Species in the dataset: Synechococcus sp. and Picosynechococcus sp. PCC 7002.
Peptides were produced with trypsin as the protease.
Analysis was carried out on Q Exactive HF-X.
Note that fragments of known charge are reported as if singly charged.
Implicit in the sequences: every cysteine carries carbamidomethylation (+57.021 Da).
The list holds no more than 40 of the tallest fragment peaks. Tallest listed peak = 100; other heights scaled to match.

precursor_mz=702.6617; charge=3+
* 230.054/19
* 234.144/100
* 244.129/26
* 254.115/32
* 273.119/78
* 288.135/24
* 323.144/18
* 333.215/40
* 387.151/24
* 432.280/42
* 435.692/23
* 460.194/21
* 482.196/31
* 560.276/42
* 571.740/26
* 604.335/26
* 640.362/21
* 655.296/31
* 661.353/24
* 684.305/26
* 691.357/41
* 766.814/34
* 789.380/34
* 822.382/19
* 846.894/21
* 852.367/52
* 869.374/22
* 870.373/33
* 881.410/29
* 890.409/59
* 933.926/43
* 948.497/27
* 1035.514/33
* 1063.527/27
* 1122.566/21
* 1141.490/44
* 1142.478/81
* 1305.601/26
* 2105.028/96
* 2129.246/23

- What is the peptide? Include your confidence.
  1. AAPSSN[+0.9840]GFGGHSSGSLSGDVVSK	confident

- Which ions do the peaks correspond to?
  m/z 234.144: y2
m/z 333.215: y3
m/z 432.280: y4
m/z 604.335: y6
m/z 691.357: y7
m/z 948.497: y10
m/z 1122.566: y12
m/z 789.380: y17++
m/z 846.894: y18++
m/z 890.409: y19++
m/z 933.926: y20++
m/z 881.410: y19-H2O++
m/z 387.151: int PSSN[+0.9840]

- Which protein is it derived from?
  Carboxysome assembly protein CcmM (ccmM, O30711, Picosynechococcus sp.), residues 562 to 584.

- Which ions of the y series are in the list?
  y2, y3, y4, y6, y7, y10, y12, y17, y18, y19 and y20.

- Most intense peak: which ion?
  The identity of the m/z 234.144 peak is y2: the last 2 residues (SK), charge 1+.

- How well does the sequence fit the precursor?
  Calculated m/z 702.6627 implies an error of -1.4 ppm.